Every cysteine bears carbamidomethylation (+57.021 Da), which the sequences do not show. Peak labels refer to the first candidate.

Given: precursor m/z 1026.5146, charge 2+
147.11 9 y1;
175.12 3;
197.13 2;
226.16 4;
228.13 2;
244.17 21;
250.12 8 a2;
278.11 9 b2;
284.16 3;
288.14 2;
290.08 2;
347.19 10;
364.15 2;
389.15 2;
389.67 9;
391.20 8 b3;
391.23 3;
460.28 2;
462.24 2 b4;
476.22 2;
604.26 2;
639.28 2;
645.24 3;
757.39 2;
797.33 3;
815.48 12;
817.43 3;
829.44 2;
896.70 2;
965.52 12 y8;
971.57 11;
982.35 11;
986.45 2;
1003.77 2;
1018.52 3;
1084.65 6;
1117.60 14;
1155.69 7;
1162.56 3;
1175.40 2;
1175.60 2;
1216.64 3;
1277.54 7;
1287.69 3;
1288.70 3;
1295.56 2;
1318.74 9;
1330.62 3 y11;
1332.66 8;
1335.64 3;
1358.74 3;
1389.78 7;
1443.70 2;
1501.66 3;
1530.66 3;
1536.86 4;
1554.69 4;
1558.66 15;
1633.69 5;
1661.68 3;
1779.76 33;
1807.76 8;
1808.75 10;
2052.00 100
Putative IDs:
* NYLAFLDSYPYTNMVLK, probable
Chemical formula: C97H142N20O27S; Precursor mass error: +3.5 ppm; Share of listed intensity explained: 11%; Bonds covered: 6 of 16; From protein: Capsule assembly Wzi family protein (FUT82_06640, A0A0B7GVZ9); Location: 158-174; Order taken from the database: N1-Y2, F5-L6, D7-Y9, P10-L16

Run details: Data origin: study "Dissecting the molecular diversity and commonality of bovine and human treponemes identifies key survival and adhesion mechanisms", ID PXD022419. Conditions of this sample: organism: Treponema phagedenis; material: cell pellet. The sample was digested using trypsin. Acquisition was done on Q Exactive.